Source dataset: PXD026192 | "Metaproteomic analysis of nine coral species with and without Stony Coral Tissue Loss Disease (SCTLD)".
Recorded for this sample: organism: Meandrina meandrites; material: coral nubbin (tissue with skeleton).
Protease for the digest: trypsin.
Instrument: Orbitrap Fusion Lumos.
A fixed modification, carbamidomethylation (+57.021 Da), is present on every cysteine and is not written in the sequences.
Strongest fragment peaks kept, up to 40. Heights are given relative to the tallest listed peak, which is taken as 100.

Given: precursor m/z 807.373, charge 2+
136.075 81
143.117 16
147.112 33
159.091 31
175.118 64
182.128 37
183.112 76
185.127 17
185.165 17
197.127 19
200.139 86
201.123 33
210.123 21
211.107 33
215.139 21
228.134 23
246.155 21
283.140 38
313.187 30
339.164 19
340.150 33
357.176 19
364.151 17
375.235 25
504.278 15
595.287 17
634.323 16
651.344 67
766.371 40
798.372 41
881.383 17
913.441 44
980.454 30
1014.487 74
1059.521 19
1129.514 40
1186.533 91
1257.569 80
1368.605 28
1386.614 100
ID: QVEAGDTFDFESLR, 0.99
Molecular formula: C70H104N18O26
Calculated monoisotopic mass: 1612.7369 Da
Precursor neutral mass: 1612.731 Da
Residues the ladder does not order: Q1-V2, S12-L13
Peak annotations: y(1) = 175.118, y(3) = 375.235, y(4) = 504.278, y(5) = 651.344, y(6) = 766.371, y(7) = 913.441, y(8) = 1014.487, y(9) = 1129.514, y(10) = 1186.533, y(11) = 1257.569, y(12) = 1386.614, b(2) = 228.134, b(3) = 357.176, y(5)-NH3 = 634.323, y(12)-H2O = 1368.605, b(2)-H2O = 210.123, b(2)-NH3 = 211.107, b(3)-H2O = 339.164, b(3)-NH3 = 340.150, a(2) = 200.139, precursor-H2O++ = 798.372, SL-H2O internal = 183.112, SL internal = 201.123, DTF internal = 364.151